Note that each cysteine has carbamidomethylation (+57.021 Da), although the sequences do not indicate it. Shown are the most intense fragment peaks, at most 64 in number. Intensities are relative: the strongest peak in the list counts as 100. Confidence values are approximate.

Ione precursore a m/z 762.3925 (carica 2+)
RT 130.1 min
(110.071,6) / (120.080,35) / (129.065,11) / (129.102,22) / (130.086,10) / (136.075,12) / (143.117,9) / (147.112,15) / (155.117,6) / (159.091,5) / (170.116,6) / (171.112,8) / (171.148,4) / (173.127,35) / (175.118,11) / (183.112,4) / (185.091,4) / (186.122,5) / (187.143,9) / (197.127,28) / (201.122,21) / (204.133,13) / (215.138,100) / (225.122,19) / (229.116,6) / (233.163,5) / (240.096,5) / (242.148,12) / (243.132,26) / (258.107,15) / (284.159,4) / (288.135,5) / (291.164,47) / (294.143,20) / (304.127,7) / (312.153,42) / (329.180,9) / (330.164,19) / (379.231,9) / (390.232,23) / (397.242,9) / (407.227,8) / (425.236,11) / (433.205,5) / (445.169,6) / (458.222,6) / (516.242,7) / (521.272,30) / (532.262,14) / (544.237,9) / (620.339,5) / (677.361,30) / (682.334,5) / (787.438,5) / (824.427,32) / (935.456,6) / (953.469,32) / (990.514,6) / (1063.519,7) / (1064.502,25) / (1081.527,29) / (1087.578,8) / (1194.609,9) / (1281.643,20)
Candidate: EISIQEFGVMVSGK
Probability correct: 99%
Elemental formula: C67H110N16O22S | Precursor mass error: +0.2 ppm | Intensity explained: 77% | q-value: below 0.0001 | Source protein: Periplakin (PPL, A0A671V0I1) | Protein positions: 1744-1757 | Observed mass: 1522.770 Da | Residues whose order the peaks leave open: E1-I2
Peak identities: y1 147.11; y2 204.13; y3 291.16; y4 390.23; y5 521.27; y6 620.34; y7 677.36; y8 824.43; y9 953.47; y10 1081.53; y11 1194.61; y12 1281.64; b2 243.13; b3 330.16; y1-H2O 129.10; y1-NH3 130.09; y2-H2O 186.12; y9-H2O 935.46; y10-H2O 1063.52; y10-NH3 1064.50; y10-H2O++ 532.26; b2-H2O 225.12; b3-H2O 312.15; b4-H2O 425.24; b6-H2O 682.33; a2 215.14; internal IS-CO 173.13; internal IS-H2O 183.11; internal IS 201.12; internal QE-H2O 240.10; internal IQ 242.15; internal QE 258.11; internal GVM 288.14; internal SIQ 329.18; internal EFGV 433.21; internal SIQE 458.22; imm. F 120.08

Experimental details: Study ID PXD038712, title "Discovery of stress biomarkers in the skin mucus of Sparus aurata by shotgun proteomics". Organism of origin: Sparus aurata. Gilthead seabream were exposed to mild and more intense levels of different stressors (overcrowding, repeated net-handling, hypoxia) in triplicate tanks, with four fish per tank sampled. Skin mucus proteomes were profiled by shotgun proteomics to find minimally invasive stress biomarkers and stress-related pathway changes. Proteolytic enzyme: trypsin. Instrument used: Q Exactive.